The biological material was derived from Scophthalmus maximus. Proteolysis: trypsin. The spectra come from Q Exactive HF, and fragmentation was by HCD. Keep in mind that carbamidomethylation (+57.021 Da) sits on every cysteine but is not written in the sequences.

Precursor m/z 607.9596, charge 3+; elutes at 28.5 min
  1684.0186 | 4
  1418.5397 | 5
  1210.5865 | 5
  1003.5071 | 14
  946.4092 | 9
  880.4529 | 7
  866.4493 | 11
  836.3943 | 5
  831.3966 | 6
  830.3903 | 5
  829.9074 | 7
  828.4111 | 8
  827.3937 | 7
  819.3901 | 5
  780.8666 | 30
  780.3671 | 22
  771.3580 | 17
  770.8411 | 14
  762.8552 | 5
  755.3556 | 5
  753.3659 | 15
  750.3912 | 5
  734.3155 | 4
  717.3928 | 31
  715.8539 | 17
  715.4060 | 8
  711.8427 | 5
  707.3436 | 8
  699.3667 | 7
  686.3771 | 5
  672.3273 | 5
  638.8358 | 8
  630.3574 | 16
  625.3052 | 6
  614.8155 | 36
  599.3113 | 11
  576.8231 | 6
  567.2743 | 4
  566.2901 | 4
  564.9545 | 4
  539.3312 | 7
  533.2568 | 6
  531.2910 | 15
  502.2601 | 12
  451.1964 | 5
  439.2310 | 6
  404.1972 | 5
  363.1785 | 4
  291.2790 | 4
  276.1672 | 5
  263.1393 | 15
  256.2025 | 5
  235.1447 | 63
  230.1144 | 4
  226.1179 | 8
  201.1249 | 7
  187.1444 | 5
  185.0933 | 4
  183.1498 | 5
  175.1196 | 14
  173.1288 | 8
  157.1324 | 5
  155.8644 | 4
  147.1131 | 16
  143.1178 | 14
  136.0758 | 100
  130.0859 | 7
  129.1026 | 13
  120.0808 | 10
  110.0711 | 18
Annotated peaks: 136.0758 is Imm-Y | 235.1447 is a2 | 614.8155 is y9++ | 780.8666 is y12++ M+1 | 780.3671 is y12++ | 110.0711 is Imm-H | 771.3580 is y12-H2O++ | 715.8539 is y11++ | 753.3659 is y5 | 263.1393 is b2 | 175.1196 is y1 | 1003.5071 is y7 | 502.2601 is y7++ | 866.4493 is y6 | 226.1179 is int(PQ) | 829.9074 is y13++ | 439.2310 is y3 | 625.3052 is y4 | 672.3273 is y10++ | 451.1964 is int(WYT) | 276.1672 is y2 | 566.2901 is y8++ | 363.1785 is int(PQH)
Call: YVESDPQHLQWYTR [99%]
Modifications: none
Elemental formula: C83H116N22O25
Calculated mass: 1820.8482 Da
Cleavages seen: 13 of 13
Residues whose order the peaks leave open: none